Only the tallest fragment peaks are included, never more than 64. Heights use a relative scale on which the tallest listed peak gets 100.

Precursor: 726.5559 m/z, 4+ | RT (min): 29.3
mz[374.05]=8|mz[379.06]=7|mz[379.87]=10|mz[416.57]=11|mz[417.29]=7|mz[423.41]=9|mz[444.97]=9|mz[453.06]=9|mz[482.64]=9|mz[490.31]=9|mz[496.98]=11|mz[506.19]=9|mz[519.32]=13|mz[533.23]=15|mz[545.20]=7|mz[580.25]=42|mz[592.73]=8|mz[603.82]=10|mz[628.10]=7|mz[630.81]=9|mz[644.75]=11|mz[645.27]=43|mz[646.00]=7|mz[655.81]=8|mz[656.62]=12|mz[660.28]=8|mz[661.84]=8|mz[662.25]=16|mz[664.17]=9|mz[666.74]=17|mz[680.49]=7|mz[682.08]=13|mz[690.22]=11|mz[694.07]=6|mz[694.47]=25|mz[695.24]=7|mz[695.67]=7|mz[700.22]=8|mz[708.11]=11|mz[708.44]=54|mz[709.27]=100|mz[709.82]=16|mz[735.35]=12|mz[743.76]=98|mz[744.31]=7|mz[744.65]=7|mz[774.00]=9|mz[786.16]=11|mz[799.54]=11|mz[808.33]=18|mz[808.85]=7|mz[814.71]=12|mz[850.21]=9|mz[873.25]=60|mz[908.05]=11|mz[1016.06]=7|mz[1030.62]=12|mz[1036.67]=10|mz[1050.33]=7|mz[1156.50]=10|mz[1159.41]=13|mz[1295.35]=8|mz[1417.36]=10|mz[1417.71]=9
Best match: RGEQEADDEEEEPANDDKGVGNGESAR 99%
Mods: none
Molecular formula: C112H175N37O54
Theoretical neutral mass: 2902.2085 Da
Share of listed intensity explained: 45%
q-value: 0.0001
Interpreted peaks:
* 709.27 = b(12)^2+
* 743.76 = y(15)^2+
* 873.25 = y(17)^2+
* 580.25 = b(10)^2+
* 808.33 = y(16)^2+
* 1159.41 = b(10)
* 519.32 = y(5)
* 908.05 = b(16)^2+
* 644.75 = b(11)^2+
* 690.22 = y(7)
* 786.16 = b(7)
* 799.54 = y(16)-H2O^2+
* 1417.36 = b(12)
* 850.21 = b(15)^2+
* 660.28 = y(13)^2+
* 545.20 = y(11)^2+
* 1050.33 = y(20)-H2O^2+

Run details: The sample derives from Prymnesium parvum. Proteolysis was carried out with trypsin. The instrument was Orbitrap Fusion, and the fragmentation method was CID. MS2 resolution: low (0.5 m/z tolerance).